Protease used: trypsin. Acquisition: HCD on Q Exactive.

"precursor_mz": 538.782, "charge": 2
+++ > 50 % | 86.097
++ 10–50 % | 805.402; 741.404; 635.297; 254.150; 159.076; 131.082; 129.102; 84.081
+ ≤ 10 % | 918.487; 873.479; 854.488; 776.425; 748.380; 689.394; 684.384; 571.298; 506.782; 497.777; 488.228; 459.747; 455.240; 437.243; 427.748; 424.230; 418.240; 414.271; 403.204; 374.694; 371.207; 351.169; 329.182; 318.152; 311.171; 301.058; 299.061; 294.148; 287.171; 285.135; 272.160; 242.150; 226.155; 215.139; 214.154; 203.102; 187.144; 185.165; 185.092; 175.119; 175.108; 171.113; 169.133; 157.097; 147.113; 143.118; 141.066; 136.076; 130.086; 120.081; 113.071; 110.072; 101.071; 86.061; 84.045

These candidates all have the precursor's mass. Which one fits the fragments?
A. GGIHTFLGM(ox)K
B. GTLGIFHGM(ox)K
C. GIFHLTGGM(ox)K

Choice B (GTLGIFHGM(ox)K). Counting the matched b and y ions gives 3 for A, 15 for B and 5 for C.

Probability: 0.99
Annotation: 84.081: immonium K-17, 86.097: immonium L/I, 110.072: immonium H, 120.081: immonium F, 129.102: y1-18, 130.086: y1-17, 131.082: a2, 141.066: b2-18, 143.118: int. LG-28, 147.113: y1, 159.076: b2, 171.113: int. LG, 187.144: int. TL-28, 215.139: int. TL, 254.150: b3-18, 272.160: b3, 285.135: int. FH, 287.171: y3-64, 294.148: y2, 311.171: b4-18, 318.152: y5(2+), 329.182: b4, 351.169: y3, 371.207: y7-64(2+), 374.694: y6(2+), 403.204: y7(2+), 424.230: y4-64, 427.748: y8-64(2+), 455.240: int. GIFH, 459.747: y8(2+), 488.228: y4, 506.782: precursor-64(2+), 571.298: y5-64, 635.297: y5, 684.384: y6-64, 741.404: y7-64, 748.380: y6, 805.402: y7, 854.488: y8-64, 918.487: y8